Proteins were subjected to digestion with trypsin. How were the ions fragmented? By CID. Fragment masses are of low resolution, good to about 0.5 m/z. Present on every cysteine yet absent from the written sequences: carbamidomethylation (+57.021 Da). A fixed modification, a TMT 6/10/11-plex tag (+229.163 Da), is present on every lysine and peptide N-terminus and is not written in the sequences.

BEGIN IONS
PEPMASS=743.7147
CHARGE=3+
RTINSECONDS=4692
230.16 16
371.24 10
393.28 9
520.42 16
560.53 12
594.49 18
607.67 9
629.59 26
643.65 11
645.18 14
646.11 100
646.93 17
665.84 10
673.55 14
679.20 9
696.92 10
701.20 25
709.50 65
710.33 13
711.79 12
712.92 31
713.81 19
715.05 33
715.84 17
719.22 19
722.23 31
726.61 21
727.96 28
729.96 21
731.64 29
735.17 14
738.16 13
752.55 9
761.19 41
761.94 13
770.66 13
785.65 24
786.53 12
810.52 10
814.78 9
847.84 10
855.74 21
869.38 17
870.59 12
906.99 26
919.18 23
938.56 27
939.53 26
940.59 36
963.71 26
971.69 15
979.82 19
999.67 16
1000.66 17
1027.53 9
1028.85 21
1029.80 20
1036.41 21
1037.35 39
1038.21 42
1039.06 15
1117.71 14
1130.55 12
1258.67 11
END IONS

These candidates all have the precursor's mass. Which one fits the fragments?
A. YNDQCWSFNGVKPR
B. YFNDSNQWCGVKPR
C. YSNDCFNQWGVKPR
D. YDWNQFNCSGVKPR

Candidate C.

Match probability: 0.99
Marked peaks:
  393.28 b1
  594.49 b3
  607.67 y8(2+)
  629.59 y3
  709.50 b4
  710.33 b4 iso1
  738.16 p-18(3+)
  761.19 y10(2+)
  785.65 y5
  786.53 y5 iso1
  869.38 b5
  919.18 y13(2+)
  971.69 y6
  979.82 b12(2+)
  1130.55 b7
  1258.67 b8